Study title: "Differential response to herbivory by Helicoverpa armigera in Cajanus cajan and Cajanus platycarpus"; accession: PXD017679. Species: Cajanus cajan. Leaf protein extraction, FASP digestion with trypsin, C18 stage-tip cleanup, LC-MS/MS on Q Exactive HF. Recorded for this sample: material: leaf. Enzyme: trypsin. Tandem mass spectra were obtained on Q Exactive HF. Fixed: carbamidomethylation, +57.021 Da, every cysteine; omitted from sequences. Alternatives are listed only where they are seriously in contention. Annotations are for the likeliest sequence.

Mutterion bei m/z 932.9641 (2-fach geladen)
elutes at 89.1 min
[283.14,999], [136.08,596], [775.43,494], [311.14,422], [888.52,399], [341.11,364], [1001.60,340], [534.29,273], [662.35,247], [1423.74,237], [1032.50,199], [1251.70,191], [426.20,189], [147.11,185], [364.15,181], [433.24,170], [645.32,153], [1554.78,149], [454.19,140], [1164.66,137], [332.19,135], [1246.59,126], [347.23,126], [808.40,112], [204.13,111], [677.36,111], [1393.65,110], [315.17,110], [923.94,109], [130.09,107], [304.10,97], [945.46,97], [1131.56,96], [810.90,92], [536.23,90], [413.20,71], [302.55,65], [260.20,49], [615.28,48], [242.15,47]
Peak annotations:
ion	m/z
y1+	147.11
y2+	204.13
y3+	332.19
y4+	433.24
y5+	534.29
y6+	662.35
y7+	775.43
y8+	888.52
y9+	1001.60
y10+	1164.66
y11+	1251.70
y13+	1423.74
y14+	1554.78
b2+	311.14
y1-NH3+	130.09
y3-NH3+	315.17
y6-NH3+	645.32
a2+	283.14
int LQ	242.15
int MGD	304.10
imm(Y)	136.08
Peptide matches:
1) FYMGDSYIILQTTQGK (prob. 99%)
Modified residues: none
Molecular formula: C85H129N19O26S
Error: +3.2 ppm
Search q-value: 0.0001
From protein: Villin-2 (KK1_006290, A0A151U2W9)
Location: 42-57
Observed mass: 1863.914 Da